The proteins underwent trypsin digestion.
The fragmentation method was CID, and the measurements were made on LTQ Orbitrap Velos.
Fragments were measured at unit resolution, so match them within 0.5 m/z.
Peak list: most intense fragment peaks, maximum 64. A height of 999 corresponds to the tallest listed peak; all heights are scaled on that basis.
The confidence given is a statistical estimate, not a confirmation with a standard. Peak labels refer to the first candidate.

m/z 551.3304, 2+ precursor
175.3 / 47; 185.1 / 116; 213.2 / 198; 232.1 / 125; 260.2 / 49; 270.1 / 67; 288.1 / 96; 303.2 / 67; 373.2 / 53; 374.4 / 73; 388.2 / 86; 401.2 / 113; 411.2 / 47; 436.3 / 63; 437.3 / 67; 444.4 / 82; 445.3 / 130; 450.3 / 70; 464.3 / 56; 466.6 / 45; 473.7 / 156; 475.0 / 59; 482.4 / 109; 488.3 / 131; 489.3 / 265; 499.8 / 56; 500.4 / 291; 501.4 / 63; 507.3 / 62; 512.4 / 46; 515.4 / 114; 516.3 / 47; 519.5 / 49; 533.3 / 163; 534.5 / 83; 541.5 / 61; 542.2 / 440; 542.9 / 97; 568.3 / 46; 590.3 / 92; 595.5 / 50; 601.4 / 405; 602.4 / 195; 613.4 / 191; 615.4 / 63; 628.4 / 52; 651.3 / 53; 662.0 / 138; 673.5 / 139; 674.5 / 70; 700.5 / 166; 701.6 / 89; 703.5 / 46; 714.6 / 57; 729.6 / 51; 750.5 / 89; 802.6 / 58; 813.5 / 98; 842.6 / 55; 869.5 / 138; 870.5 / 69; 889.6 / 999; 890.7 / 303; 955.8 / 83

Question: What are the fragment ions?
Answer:
* 260.2 = y2 +LK
* 388.2 = y3 +Q
* 489.3 = y4 +T
* 602.4 = y5 +L
* 673.5 = y6 +A
* 802.6 = y7 +E
* 889.6 = y8 +S
* 445.3 = y8++
* 213.2 = b2 +LV
* 500.4 = b5 +SEA
* 613.4 = b6 +L
* 842.6 = b8 +TQ
* 411.2 = b4-H2O
* 595.5 = b6-H2O
* 185.1 = a2
* 401.2 = a4
* 542.2 = prec-H2O++
* 501.4 = b5 13C
* 674.5 = y6 13C
* 890.7 = y8 13C

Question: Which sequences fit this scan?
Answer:
- LVSEALTQLK: near certain, 99%

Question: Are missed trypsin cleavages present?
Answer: There are none.

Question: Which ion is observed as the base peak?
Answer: Peak at m/z 889.6, assigned y8: the last 8 residues (SEALTQLK), charge 1+.

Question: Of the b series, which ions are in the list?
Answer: b2, b5, b6 and b8.

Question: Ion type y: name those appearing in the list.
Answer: y2, y3, y4, y5, y6, y7 and y8.